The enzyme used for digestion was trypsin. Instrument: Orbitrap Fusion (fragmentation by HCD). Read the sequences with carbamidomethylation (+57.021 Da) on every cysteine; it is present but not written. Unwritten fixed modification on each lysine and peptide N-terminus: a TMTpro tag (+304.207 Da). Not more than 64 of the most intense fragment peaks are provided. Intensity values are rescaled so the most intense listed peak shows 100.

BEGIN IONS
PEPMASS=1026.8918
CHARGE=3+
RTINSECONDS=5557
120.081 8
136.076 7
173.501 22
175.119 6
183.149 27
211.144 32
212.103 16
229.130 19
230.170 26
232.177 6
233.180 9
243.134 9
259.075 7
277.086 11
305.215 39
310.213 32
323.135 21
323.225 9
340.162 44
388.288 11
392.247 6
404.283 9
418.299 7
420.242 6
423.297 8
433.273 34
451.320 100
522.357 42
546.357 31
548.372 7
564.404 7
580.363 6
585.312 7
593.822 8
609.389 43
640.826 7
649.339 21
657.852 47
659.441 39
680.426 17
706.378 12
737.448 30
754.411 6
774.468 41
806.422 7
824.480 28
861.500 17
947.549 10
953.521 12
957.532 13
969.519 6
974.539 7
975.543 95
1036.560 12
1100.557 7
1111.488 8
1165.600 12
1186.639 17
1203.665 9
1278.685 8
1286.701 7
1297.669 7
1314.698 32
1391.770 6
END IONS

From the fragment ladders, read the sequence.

The precursor at m/z 1026.8918, charge 3+, has a neutral mass of 3077.654 Da.

Stepping through the y ions from the C-terminus, beginning from water plus a proton (19.018):
y1 451.320: +432.302 = K(+304.21)
y2 522.357: +71.037 = A
y3 609.389: +87.032 = S
y4 680.426: +71.037 = A
y5 737.448: +57.022 = G
y6 824.480: +87.032 = S
y7 953.521: +129.041 = E
y8 1100.557: +147.036 = M(+15.99)
Going from the last y ion to the whole peptide (MH+): 1978.10 = unidentified residues

b series from the N-terminal end, starting value H+ (1.007):
b1 433.273: +432.266 = Q with the terminal +304.21
b2 546.357: +113.084 = L/I
b3 659.441: +113.084 = L/I
b4 774.468: +115.027 = D
b5 861.500: +87.032 = S
b6 975.543: +114.043 = N
b8 1186.639: +211.096 = a gap, perhaps N + P
b9 1314.698: +128.059 = Q

Given the precursor mass, the b ion at 1314.698 and the y ion at 1100.557 break bonds that are 664.41 apart: unidentified residues

Result: QLLDSN[211.096]Q[664.41]M(+15.99)ESGASAK, incomplete where a mass is shown. Leu and Ile weigh the same, so both are written L.

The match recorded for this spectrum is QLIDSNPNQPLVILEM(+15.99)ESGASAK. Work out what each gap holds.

Gap 211.096 -> PN (211.096)
Gap 664.41 -> PLVILE (664.416)
Peptide mass: 3077.656 Da (calculated).

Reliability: almost certain
Ions assigned:
183.149 internal PL-CO
211.144 internal PL
212.103 internal NP
243.134 internal LE
259.075 internal EM(+15.99)-H2O
277.086 internal EM(+15.99)
305.215 intact tag
310.213 internal PLV
340.162 internal PNQ
423.297 internal PLVI
433.273 b1
451.320 y1
522.357 y2
546.357 b2
609.389 y3
659.441 b3
680.426 y4
737.448 y5
774.468 b4
824.480 y6
861.500 b5
947.549 a6
953.521 y7
957.532 b6-H2O
975.543 b6
1036.560 y8-CH4SO
1100.557 y8
1165.600 y9-CH4SO
1186.639 b8
1278.685 y10-CH4SO
1286.701 a9
1297.669 b9-NH3
1314.698 b9
1391.770 y11-CH4SO